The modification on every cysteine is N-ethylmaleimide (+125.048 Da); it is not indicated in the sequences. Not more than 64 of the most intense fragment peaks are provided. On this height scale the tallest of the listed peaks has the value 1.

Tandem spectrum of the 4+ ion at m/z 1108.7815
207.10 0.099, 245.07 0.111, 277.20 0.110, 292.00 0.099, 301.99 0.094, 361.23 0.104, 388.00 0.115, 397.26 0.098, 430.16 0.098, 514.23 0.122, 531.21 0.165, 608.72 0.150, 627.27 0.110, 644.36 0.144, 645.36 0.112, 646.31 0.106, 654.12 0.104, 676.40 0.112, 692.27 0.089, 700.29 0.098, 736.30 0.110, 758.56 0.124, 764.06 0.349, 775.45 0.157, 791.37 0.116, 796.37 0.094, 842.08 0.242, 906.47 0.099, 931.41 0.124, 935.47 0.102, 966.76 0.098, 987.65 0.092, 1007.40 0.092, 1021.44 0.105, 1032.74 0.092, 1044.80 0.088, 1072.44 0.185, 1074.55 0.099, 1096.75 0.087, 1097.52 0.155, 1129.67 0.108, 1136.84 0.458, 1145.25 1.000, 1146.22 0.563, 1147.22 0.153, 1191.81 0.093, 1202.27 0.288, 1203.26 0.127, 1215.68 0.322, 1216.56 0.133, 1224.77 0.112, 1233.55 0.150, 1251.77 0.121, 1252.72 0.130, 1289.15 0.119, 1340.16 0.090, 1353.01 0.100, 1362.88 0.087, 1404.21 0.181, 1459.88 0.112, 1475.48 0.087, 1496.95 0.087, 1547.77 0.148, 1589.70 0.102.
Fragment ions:
646.31,y5
1215.68,y10
1547.77,y14
1096.75,y20^2
1145.25,y21^2 +P
764.06,y21^3
1202.27,y22^2 +N
1251.77,y23^2 +V
1459.88,y27^2
531.21,b5
644.36,b6 +L
775.45,b7 +M
514.23,b5-NH3
935.47,a9
1216.56,y10 13C
Peptide call: GFVNILMTSFLQYISSEVNPPSDETDSSSAPSKEQLEQEK, highly likely
Modified residues: none | Formula: C192H299N47O71S | Share of listed intensity explained: 35% | Bonds covered: 11 of 39 | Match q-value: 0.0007 | Protein's organism: Homo sapiens | Precursor neutral mass: 4431.097 Da

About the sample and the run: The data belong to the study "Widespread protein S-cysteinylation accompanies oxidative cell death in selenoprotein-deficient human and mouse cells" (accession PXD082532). The study's record names Homo sapiens and Mus musculus. Recorded for this sample: extract: in-gel tryptic digest. Proteins were proteolysed with trypsin. The instrument in this experiment was Orbitrap Fusion Lumos; ions were fragmented by HCD. Fragment tolerance: 0.5 m/z.